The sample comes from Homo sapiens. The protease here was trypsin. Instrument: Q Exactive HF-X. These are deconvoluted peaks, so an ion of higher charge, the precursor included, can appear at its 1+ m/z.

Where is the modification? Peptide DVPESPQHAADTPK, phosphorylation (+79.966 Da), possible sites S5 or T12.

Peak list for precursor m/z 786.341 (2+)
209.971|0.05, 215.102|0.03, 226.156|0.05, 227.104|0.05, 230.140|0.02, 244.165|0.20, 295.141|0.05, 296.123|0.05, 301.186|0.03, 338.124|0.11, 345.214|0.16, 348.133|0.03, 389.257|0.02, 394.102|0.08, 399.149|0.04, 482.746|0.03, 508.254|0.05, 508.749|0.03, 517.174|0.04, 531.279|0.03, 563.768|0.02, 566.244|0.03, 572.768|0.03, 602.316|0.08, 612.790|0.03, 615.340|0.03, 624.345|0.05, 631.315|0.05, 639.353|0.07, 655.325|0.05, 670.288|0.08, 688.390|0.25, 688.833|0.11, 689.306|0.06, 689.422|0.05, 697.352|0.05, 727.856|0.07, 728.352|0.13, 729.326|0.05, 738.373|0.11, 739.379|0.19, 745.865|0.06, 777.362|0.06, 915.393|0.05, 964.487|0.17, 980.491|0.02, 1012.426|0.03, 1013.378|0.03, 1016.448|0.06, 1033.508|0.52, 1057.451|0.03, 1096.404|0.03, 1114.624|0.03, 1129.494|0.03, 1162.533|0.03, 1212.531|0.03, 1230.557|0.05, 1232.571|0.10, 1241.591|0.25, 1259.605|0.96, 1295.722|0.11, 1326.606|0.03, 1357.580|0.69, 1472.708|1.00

Judged by y3 at 345.214, y7 at 739.379 and y9 at 964.487, the fit is to S5 and not to T12. The peptide is DVPES[Phospho]PQHAADTPK; the site is S5.

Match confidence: 99%
Ions assigned: 215.102 [b2], 226.156 [y2-H2O], 227.104 [int. PE], 244.165 [y2], 345.214 [y3], 394.102 [int. PES[Phospho]], 482.746 [y9²⁺], 531.279 [y5], 566.244 [y10²⁺], 602.316 [y6], 670.288 [y12-H2O²⁺], 739.379 [y7], 964.487 [y9], 1033.508 [y10-H3PO4], 1129.494 [b11-H3PO4], 1259.605 [y12-H3PO4], 1357.580 [y12]